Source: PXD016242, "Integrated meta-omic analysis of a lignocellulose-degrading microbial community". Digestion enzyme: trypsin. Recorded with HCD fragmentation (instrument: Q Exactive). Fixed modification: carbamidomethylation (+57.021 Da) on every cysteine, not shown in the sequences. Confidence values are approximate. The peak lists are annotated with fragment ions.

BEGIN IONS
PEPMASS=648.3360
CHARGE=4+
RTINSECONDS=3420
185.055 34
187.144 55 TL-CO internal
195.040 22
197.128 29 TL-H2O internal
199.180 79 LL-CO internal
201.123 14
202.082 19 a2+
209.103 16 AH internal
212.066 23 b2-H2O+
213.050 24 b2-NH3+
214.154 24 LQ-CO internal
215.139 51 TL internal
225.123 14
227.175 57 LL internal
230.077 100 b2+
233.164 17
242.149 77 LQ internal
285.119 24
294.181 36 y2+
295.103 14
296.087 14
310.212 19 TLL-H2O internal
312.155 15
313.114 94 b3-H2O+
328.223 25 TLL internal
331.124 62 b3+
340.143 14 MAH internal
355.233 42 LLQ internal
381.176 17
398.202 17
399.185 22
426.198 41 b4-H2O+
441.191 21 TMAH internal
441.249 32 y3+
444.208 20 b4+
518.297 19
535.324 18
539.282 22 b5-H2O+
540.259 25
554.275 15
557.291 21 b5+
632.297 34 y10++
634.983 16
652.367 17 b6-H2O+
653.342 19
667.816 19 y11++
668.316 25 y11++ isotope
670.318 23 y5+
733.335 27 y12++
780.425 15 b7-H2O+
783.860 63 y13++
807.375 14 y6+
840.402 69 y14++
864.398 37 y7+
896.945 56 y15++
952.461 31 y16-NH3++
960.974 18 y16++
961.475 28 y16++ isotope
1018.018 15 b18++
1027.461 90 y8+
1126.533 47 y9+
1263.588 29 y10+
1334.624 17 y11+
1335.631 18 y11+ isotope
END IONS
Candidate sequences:
  DNTLLLQILTMAHVYGHNDFFK, probability 99%
Formula: C119H180N30O33S | Bond coverage: 19 of 21 | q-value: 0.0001 | Protein match: SpoVR family protein (Cthe_1203, A3DEQ6) | Neutral mass: 2589.315 Da | Residues whose order the peaks leave open: D1-N2, F21-K22